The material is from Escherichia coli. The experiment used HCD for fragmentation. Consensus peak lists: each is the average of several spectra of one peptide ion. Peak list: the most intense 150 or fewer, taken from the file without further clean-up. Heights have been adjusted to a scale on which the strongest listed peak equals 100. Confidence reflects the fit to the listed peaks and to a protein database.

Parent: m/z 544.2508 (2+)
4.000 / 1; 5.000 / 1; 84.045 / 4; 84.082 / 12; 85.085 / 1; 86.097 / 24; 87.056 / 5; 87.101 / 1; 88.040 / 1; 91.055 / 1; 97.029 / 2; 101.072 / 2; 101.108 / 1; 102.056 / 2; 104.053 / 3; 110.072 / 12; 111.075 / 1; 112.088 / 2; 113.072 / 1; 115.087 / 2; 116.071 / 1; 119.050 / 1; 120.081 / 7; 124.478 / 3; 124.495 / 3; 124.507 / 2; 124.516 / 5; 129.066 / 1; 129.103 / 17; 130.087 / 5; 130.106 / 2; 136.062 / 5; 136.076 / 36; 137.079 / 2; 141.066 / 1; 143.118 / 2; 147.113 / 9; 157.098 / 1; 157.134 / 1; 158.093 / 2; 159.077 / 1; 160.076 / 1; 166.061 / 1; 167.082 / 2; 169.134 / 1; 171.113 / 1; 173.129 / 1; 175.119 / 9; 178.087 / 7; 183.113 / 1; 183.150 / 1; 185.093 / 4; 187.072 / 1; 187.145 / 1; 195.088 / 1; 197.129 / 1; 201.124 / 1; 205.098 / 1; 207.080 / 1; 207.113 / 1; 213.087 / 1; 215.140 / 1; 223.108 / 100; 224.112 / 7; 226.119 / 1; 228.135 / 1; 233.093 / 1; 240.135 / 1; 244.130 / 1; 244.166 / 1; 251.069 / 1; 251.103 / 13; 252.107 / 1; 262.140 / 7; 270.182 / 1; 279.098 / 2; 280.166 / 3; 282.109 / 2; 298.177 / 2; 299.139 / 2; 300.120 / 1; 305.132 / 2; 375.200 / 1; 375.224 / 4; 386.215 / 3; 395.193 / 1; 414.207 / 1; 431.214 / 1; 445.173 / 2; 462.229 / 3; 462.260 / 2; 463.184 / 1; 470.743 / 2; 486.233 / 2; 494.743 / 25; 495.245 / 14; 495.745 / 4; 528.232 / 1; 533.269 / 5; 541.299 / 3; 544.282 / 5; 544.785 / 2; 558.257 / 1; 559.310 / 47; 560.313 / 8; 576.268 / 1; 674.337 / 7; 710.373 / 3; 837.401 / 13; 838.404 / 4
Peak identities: y1+ +K (147.113), y2+ +D (262.140), y3+ +I (375.224), y4+ +S (462.260), y5+ +P (559.310), y6+ +D (674.337), y7+ +Y (837.401), b2+ +SY (251.103), y1-H2O+ (129.103), y1-NH3+ (130.087), y2-H2O+ (244.130), y5-H2O+ (541.299), b2-H2O+ (233.093), a2+ (223.108), internal PS-CO (157.098), internal PS-H2O (167.082), internal SI-CO (173.129), internal SI-H2O (183.113), internal PS (185.093), internal SI (201.124), internal DP (213.087), internal YD (279.098), internal PSI-H2O (280.166), internal DPS-H2O (282.109), internal PSI (298.177), internal DPS (300.120), internal YDPS (463.184), imm. K-NH3 (84.082), imm. L/I (86.097), imm. D (88.040), imm. K (101.108), imm. Y (136.076), imm. K-NH3 iso1 (85.085), imm. L/I iso1 (87.101), y1-H2O+ iso1 (130.106), imm. Y iso1 (137.079), a2+ iso1 (224.112), b2+ iso1 (252.107), y5+ iso1 (560.313), y7+ iso1 (838.404)
Match: SYYDPSIDK, 99%
Molecular formula: C49H70N10O18 | Calculated mass: 1086.4870 Da | Matched intensity: 66% | Backbone bonds with an ion: 7 of 8 | Protein match: Coupling protein TraD (traD, P09130) | Residues: 228-236 | Order not fixed by the main ion series: S1-Y2